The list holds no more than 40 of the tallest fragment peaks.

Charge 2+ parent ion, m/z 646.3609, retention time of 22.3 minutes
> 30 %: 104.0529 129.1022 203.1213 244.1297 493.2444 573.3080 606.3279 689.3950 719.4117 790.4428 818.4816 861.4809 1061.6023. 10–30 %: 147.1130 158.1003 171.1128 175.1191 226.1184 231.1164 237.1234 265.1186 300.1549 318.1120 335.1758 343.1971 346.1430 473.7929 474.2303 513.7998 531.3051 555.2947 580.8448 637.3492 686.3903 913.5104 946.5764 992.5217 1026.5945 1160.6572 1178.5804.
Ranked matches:
1. MVDKVILGTGMK - secure, 99%
Monoisotopic mass: 1290.7040 Da
Mass error: +2.5 ppm
Share of listed intensity explained: 66%
Species: Akkermansia muciniphila
Residues whose order the peaks leave open: G8-T9, G10-M11
Fragment matches: 104.0529 is imm(M), 129.1022 is y1-H2O, 147.1130 is y1, 203.1213 is a2, 231.1164 is b2, 244.1297 is int(DK), 335.1758 is y3, 343.1971 is int(VDK), 346.1430 is b3, 473.7929 is y9 2+, 493.2444 is y5, 531.3051 is y10 2+, 555.2947 is b5-H2O, 573.3080 is b5, 580.8448 is y11 2+, 606.3279 is y6, 637.3492 is parent-H2O 2+, 686.3903 is b6, 719.4117 is y7, 818.4816 is y8, 946.5764 is y9, 1061.6023 is y10
Probably co-isolated: IGEMATGSAVSIR/2 at m/z 646.34, with 171.1128 is b2, 175.1191 is y1, 300.1549 is b3, 689.3950 is y7, 790.4428 is y8, 861.4809 is y9, 992.5217 is y10, 1178.5804 is y12

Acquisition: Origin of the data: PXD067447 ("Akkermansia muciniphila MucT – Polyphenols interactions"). Biological source: Akkermansia muciniphila ATCC BAA-835. Sample conditions: strain: MucT (ATCC BAA-835); material: cells; medium: basal medium; treatment: vehicle control; time: 12 h. Protease used: trypsin. Precursors were fragmented using HCD; instrument: Orbitrap Exploris 480.